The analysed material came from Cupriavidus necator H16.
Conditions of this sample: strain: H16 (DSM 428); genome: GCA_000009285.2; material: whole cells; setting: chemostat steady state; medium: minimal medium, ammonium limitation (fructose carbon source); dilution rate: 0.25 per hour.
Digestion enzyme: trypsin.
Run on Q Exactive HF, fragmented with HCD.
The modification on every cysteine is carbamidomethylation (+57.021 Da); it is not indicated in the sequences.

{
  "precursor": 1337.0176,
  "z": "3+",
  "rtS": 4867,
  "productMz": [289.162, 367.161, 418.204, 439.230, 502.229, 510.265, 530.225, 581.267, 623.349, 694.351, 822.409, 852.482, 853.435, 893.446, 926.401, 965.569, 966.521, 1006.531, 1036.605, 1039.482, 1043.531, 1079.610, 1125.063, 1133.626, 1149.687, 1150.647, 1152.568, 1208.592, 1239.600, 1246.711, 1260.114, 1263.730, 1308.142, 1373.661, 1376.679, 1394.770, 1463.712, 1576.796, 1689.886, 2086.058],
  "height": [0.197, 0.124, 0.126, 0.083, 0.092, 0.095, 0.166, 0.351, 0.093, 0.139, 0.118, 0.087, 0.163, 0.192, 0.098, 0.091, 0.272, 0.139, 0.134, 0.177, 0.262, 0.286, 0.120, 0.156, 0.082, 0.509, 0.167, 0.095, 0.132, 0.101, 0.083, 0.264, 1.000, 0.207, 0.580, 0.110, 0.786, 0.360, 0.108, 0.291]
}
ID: NPNITLAELLALMPGPDYPGGGQIISPASDIAQIYEGGR
How sure: 99%
Runners-up: none in contention
Mods: none
Mass error: +0.2 ppm
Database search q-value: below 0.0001
From protein: DNA topoisomerase 4 subunit A (parC, Q0K8C4)
Organism: Cupriavidus necator
Identified fragments:
289.16	y3
367.16	int PGPD
418.20	y4
439.23	b4
510.27	int PGGGQI
530.23	int PGPDY
581.27	y5
694.35	y6
822.41	y7
853.44	b8
893.45	y8
966.52	b9
1006.53	y9
1043.53	y21²⁺
1079.61	b10
1125.06	y22²⁺
1133.63	b11-NH3
1150.65	b11
1208.59	y11
1246.71	b12-NH3
1263.73	b12
1308.14	y26²⁺
1373.66	y27²⁺
1376.68	y13
1394.77	b13
1463.71	y14
1576.80	y15
1689.89	y16
2086.06	y21